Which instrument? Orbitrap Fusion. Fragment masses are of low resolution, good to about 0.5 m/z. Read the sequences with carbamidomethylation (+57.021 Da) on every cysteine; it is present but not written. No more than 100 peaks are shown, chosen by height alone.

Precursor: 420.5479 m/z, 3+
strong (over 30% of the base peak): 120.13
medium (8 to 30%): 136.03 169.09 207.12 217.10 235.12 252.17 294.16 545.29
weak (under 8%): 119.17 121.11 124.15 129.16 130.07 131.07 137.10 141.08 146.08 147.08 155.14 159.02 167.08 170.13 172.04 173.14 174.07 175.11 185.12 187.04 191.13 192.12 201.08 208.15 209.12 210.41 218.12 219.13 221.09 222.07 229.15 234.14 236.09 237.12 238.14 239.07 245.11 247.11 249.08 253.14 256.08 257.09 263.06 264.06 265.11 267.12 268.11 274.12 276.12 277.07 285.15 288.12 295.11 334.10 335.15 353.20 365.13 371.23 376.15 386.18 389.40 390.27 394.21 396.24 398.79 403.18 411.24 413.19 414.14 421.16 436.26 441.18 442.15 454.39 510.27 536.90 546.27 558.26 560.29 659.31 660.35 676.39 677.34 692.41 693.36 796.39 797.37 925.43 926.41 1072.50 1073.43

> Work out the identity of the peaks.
[(155.14, "y1 +K[Label:13C(6)15N(2)]"), (252.17, "y2 +P"), (545.29, "y5 +GVH"), (692.41, "y6 +F"), (926.41, "y8 +SF"), (263.06, "b2 +FD"), (234.14, "y2-H2O"), (371.23, "y3-H2O"), (403.18, "b4-H2O"), (235.12, "a2 or y2-NH3"), (120.13, "imm F"), (546.27, "y5 isotope"), (693.36, "y6 isotope")]

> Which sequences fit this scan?
FDASFFGVHPK[Label:13C(6)15N(2)]
Match confidence: confident, 99%

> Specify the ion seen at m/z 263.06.
The identity of the m/z 263.06 peak is b2: the first 2 residues (FD), charge 1+.

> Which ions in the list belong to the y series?
y1, y2, y5, y6 and y8.

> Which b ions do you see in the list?
b2.